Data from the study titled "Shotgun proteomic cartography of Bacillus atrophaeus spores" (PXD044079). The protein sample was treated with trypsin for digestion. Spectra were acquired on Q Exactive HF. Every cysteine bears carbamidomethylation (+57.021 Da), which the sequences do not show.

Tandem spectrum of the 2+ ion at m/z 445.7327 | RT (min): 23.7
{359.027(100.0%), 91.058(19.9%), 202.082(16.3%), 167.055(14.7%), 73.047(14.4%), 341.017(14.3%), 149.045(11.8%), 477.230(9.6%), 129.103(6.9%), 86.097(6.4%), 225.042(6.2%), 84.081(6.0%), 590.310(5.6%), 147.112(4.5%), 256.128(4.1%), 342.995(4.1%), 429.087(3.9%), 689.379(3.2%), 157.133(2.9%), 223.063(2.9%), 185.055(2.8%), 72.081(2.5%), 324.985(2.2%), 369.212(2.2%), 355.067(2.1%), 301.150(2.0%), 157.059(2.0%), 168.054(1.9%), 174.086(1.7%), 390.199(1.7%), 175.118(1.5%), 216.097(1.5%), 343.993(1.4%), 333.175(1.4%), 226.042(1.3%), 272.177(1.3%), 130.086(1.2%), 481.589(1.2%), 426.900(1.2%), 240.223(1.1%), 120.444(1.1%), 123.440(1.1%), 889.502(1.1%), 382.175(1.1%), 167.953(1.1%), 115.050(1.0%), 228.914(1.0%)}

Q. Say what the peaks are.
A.
y1+ +K 147.112
y3+ +GE 333.175
y4+ +G 390.199
y5+ +S 477.230
y6+ +L 590.310
y7+ +V 689.379
b2+ +SN 202.082
b3+ +V 301.150
y1-H2O+ 129.103
y1-NH3+ 130.086
b2-NH3+ 185.055
a2+ 174.086
imm V 72.081
imm K-NH3 84.081
imm L/I 86.097

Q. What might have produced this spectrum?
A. {"SNVLSGGEK": "firm, 99%"}

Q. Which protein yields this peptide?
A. ABC efflux transporter ATP-binding protein (BATR1942_04980, A0ABN3Z7D6), residues 437 to 445.

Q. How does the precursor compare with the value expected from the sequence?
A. We calculate m/z 445.7325, so the error is +0.4 ppm.

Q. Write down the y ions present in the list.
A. y1, y3, y4, y5, y6 and y7.